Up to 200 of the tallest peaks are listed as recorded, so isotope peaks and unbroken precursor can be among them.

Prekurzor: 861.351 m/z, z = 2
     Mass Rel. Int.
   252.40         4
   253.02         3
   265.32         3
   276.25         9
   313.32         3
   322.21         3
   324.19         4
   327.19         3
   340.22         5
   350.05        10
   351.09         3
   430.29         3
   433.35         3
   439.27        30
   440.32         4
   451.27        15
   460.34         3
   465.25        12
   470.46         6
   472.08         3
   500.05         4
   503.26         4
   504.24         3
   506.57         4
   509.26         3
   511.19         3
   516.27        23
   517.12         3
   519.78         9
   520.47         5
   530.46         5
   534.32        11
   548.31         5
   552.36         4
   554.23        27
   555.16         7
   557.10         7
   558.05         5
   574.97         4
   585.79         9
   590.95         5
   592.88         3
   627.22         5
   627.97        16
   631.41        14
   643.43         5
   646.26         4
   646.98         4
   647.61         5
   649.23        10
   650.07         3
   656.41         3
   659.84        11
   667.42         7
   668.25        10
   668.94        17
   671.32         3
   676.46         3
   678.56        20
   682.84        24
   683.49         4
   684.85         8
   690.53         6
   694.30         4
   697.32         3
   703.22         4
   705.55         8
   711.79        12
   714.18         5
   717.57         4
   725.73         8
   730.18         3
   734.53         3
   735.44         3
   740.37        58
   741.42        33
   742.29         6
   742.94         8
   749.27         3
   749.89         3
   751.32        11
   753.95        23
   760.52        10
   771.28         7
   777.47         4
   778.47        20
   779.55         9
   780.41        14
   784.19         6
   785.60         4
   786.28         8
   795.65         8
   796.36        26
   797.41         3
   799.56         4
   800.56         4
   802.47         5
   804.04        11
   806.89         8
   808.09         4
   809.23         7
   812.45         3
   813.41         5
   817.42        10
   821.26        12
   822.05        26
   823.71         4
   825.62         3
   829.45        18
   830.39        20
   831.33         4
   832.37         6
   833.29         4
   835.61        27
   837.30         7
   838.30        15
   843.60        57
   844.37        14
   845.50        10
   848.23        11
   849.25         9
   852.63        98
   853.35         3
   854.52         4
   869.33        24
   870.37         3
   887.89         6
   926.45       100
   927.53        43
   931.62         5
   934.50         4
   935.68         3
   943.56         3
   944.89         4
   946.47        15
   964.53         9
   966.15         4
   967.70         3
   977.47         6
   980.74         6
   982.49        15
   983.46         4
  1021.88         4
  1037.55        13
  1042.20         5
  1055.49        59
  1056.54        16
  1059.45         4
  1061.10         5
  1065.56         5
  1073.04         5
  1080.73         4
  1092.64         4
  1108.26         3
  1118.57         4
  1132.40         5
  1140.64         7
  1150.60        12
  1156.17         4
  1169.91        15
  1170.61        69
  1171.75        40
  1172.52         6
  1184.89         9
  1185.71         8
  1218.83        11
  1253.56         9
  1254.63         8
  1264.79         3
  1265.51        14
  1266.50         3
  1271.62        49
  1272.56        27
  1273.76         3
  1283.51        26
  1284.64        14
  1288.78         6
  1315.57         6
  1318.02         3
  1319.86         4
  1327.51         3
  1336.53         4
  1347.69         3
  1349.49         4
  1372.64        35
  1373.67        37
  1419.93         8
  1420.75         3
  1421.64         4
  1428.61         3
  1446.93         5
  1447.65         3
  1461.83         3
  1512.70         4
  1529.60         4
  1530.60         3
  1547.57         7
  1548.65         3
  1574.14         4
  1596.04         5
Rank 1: YGETTDEGEWDYTR - 0.99
Chemical formula: C74H100N18O30
Calculated mass: 1720.6853 Da
Intensity explained: 47%
Stretches of unproven order: Y1-G2
Fragment matches: 276.25 y2; 439.27 y3; 554.23 y4; 740.37 y5; 869.33 y6; 926.45 y7; 1055.49 y8; 1170.61 y9; 585.79 y9++; 1271.62 y10; 1372.64 y11; 751.32 y12++; 350.05 b3; 451.27 b4; 552.36 b5; 796.36 b7; 853.35 b8; 982.49 b9; 1283.51 b11; 1547.57 b13; 1253.56 y10-H2O; 534.32 b5-H2O; 649.23 b6-H2O; 1265.51 b11-H2O; 1428.61 b12-H2O; 1529.60 b13-H2O; 322.21 a3; 852.63 precursor-H2O++; 351.09 b3 isotope; 440.32 y3 isotope; 555.16 y4 isotope; 650.07 b6-H2O isotope; 741.42 y5 isotope; 797.41 b7 isotope; 870.37 y6 isotope; 927.53 y7 isotope; 983.46 b9 isotope; 1056.54 y8 isotope; 1171.75 y9 isotope; 1266.50 b11-H2O isotope; 1272.56 y10 isotope; 1284.64 b11 isotope; 1373.67 y11 isotope; 1530.60 b13-H2O isotope; 1548.65 b13 isotope

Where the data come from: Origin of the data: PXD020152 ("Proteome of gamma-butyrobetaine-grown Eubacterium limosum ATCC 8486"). In terms of species, the sample is from Eubacterium limosum. Proteome of Eubacterium limosum grown on gamma-butyrobetaine to identify enzymes for its demethylation. Four biological replicate cultures were analyzed; comparison to lactate-grown cells comes from earlier datasets. Proteolysis: trypsin. Recorded on Orbitrap Fusion. Fragment tolerance: 0.5 m/z.